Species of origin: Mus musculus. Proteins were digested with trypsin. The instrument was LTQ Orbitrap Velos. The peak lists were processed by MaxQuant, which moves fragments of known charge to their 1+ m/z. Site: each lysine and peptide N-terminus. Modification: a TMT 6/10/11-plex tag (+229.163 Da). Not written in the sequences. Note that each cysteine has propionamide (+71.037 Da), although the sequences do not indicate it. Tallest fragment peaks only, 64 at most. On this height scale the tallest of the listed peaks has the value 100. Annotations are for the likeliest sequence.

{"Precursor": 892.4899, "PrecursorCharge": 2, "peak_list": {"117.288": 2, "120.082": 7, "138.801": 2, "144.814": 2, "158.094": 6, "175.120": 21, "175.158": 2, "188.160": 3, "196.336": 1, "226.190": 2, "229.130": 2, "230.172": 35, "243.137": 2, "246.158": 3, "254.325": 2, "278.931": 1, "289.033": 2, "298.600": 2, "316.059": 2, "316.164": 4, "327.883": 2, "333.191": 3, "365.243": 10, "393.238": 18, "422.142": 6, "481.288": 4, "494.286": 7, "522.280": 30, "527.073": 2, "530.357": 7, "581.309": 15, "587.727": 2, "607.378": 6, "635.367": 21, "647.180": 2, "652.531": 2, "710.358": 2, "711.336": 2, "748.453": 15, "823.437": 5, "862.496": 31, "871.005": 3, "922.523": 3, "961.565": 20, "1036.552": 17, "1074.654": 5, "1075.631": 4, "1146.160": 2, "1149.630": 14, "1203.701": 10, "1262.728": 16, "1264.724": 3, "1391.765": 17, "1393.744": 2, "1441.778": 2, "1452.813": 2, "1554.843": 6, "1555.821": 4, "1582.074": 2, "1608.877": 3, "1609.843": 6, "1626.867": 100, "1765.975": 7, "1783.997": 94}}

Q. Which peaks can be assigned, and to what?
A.
- imm F, 120.082
- y1-NH3, 158.094
- y1, 175.120
- y2-NH3, 229.130
- tag ion, 230.172
- EL internal, 243.137
- y2, 246.158
- y3-NH3, 316.164
- y3, 333.191
- a1, 365.243
- b1, 393.238
- a2, 494.286
- b2, 522.280
- y5, 581.309
- a3, 607.378
- b3, 635.367
- y6, 710.358
- b4, 748.453
- y7, 823.437
- b5, 862.496
- b6, 961.565
- y9, 1036.552
- b7, 1074.654
- y10, 1149.630
- b8, 1203.701
- y11, 1262.728
- y12, 1391.765
- precursor, 1783.997

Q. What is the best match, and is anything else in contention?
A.
* YELLNVLEFTSAR [almost certain, 99%]

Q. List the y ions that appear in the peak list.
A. y1, y2, y3, y5, y6, y7, y9, y10, y11 and y12.

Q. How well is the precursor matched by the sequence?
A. Calc. m/z 892.4932, error -3.7 ppm.

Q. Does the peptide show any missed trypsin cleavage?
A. None.

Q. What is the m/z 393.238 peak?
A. The annotation at m/z 393.238 is b1, which stands for the first residue (Y), charge 1+.